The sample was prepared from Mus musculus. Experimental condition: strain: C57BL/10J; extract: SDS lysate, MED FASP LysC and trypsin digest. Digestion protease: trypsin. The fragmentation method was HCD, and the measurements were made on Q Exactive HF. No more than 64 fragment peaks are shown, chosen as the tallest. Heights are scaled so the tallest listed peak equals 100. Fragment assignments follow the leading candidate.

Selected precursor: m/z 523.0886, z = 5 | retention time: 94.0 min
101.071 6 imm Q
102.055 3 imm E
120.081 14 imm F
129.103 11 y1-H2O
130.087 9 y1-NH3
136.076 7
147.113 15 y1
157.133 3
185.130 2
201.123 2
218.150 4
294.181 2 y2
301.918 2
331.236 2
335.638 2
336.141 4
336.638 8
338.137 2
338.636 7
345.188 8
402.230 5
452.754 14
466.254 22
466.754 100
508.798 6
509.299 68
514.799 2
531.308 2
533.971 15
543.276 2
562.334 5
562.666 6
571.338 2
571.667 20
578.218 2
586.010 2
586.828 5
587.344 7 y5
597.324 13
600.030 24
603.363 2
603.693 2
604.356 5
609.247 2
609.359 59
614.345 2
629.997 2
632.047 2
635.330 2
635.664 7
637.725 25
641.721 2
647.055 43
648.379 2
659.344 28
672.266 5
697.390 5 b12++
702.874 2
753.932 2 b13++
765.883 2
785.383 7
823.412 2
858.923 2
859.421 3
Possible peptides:
- VPRVSLERLDLDLTSDSQPPVFK [0.60]
Neutral mass: 2610.407 Da